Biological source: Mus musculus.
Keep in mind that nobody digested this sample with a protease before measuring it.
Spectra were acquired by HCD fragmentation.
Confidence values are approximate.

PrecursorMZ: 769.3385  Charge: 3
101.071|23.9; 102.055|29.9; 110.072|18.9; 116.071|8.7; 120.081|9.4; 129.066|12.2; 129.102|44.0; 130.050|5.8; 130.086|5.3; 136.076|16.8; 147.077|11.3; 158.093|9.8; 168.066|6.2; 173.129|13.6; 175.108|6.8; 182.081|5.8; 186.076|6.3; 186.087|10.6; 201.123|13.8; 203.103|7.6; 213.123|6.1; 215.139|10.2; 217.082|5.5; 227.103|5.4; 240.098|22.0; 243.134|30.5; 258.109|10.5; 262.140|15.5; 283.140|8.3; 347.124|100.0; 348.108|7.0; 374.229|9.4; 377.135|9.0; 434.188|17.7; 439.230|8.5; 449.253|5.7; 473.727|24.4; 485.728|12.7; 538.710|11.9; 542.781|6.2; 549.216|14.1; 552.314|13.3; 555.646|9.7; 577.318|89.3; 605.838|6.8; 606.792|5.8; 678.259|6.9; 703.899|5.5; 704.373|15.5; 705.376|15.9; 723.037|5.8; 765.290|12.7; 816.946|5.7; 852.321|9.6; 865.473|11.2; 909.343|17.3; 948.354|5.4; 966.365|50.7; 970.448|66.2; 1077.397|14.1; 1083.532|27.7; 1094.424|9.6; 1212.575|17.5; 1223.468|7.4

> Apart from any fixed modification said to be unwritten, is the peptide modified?
None.

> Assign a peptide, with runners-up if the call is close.
SLTHLTDSDIEQGGSSEDGDKD
Certainty: 99%

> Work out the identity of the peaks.
y2 262.14; y4 434.19; y5 549.22; y6 678.26; y7 765.29; y8 852.32; y9 909.34; y10 966.37; y11 1094.42; y12 1223.47; b2 201.12; b4 439.23; b5 552.31; b9 970.45; b9(2+) 485.73; b10 1083.53; b11 1212.58; b11(2+) 606.79; y10-H2O 948.35; y11-NH3 1077.40; y11-H2O(2+) 538.71; a2 173.13; Imm-Q 101.07; Imm-E 102.06; Imm-H 110.07